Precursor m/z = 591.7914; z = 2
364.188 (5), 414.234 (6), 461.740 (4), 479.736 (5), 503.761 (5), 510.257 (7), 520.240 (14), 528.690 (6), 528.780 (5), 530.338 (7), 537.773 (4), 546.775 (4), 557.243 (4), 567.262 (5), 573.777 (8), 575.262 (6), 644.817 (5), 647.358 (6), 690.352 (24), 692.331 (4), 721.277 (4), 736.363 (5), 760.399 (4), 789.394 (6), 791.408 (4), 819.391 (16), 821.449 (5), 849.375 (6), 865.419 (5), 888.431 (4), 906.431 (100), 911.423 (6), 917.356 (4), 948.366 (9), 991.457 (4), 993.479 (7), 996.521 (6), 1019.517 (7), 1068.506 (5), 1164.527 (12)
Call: YLEQGTQDTK 0.80
Ions assigned: 510.26 -> y9(2+); 575.26 -> y5-NH3; 692.33 -> b6; 906.43 -> y8; 1019.52 -> y9

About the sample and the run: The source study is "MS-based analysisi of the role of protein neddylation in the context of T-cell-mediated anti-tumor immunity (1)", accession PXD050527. The sample originates from Mus musculus. Experimental condition: extract: SDS-PAGE lane, in-gel tryptic digest. Cleavage enzyme: trypsin. Instrument of acquisition: timsTOF Pro.